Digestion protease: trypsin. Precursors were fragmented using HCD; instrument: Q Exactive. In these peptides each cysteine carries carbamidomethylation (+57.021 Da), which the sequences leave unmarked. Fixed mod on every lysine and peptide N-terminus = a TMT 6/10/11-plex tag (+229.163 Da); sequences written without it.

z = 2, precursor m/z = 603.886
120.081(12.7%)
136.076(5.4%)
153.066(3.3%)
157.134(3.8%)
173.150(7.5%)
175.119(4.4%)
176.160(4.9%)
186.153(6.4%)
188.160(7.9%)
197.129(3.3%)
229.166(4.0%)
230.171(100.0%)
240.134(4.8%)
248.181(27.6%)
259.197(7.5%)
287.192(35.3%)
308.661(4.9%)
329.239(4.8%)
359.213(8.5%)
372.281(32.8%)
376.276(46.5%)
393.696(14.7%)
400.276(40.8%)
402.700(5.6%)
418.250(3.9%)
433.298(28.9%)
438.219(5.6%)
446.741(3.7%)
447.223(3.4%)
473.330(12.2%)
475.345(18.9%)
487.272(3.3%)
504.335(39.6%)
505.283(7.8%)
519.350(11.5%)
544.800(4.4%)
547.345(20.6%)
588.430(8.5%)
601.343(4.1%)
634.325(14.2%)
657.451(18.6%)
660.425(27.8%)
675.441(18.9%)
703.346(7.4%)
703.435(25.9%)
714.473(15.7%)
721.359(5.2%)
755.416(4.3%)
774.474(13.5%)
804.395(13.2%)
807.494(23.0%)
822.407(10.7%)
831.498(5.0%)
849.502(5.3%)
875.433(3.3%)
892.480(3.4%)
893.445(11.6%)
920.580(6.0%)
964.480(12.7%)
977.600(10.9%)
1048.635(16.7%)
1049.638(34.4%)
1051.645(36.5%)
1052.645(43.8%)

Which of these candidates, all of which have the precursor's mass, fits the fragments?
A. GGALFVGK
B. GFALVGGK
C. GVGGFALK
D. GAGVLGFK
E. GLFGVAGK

E: GLFGVAGK. Looking at matched b and y ions, we get 6 for A, 6 for B, 4 for C, 4 for D and 12 for E.

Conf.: 99%
Fragment assignments: 230.171 -> intact tag, 376.276 -> y1, 400.276 -> b2, 504.335 -> y3, 287.192 -> b1, 372.281 -> a2, 433.298 -> y2, 660.425 -> y5, 703.435 -> b5, 807.494 -> y6, 547.345 -> b3, 675.441 -> a5, 774.474 -> b6, 120.081 -> Imm-F, 519.350 -> a3, 259.197 -> a1, 920.580 -> y7, 831.498 -> b7